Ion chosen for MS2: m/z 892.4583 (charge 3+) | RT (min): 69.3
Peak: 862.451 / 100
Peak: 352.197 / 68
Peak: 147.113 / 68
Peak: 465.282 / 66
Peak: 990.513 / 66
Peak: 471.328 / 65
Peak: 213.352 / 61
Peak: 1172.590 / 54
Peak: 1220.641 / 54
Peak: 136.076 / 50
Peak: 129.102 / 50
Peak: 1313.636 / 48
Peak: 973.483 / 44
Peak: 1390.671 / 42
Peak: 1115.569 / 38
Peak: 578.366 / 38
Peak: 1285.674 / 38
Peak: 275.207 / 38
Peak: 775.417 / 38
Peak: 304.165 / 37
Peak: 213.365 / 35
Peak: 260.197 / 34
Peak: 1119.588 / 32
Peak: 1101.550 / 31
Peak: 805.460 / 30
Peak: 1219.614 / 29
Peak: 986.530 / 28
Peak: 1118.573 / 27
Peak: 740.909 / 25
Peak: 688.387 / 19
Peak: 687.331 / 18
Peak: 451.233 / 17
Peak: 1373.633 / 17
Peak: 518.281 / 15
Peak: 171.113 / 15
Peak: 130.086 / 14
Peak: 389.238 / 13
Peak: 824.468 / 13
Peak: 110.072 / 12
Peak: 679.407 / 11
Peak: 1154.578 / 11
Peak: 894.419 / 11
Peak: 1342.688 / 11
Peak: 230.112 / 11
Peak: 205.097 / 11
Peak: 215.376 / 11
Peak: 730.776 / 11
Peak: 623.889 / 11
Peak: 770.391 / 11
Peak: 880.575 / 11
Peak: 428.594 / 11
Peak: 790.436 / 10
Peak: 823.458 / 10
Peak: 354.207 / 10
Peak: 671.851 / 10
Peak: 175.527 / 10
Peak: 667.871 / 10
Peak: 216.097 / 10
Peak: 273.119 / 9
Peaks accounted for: immonium H = 110.072, y1-H2O+ = 129.102, y1-NH3+ = 130.086, immonium Y = 136.076, y1+ = 147.113, internal GL = 171.113, internal NT = 216.097, internal TQ = 230.112, y2+ = 260.197, internal GNT = 273.119, b3+ = 352.197, y3+ = 389.238, b4+ = 465.282, y4+ = 518.281, b5+ = 578.366, b13++ = 671.851, b6+ = 679.407, y13-NH3++ = 687.331, y6+ = 688.387, b15-H2O++ = 770.391, y7+ = 775.417, b8-H2O+ = 805.460, b8+ = 823.458, y8+ = 862.451, y9-NH3+ = 973.483, b9+ = 986.530, y9+ = 990.513, y10-NH3+ = 1101.550, b10+ = 1115.569, y10+ = 1118.573, b11-H2O+ = 1154.578, b11+ = 1172.590, y11+ = 1219.614, b12+ = 1285.674, b13+ = 1342.688, y13-NH3+ = 1373.633, y13+ = 1390.671
Possible sequences:
1. TIHLLTSGYEGLGNTQQSSGLEEIK [99%]
Modified residues: none; Explained intensity: 68%; Protein match: MIT domain-containing protein 1 (Mitd1, Q8VDV8); Residues: 150-174; Protein's organism: Mus musculus; Neutral mass: 2674.353 Da; Order not fixed by the main ion series: T1-H3, S7-G8, G20-L21
Likely interfering peptide: GFVFITFKEEDPVKK [z=2] - b2+ = 205.097, y2+ = 275.207, b3+ = 304.165, b4+ = 451.233, y4+ = 471.328, y10+ = 1220.641, b11+ = 1313.636

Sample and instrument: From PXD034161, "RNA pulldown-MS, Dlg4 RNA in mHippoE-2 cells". Species sampled: Mus musculus. The study seeks RNA-binding proteins that prefer m6A-modified RNA, using a biotinylated RNA bait from a known m6A site in the Dlg4 (PSD-95) mRNA 3'-UTR. Lysates of a mouse hippocampal cell line were pulled down with m6A-RNA, unmodified A-RNA or no RNA, and the eluates were compared by proteomics. Conditions of this sample: strain: mHippoE-2; material: hippocampal cell line lysate; extract: RNA pulldown, streptavidin-agarose, biotin elution. The proteins underwent trypsin digestion. The peptides were measured on Q Exactive HF.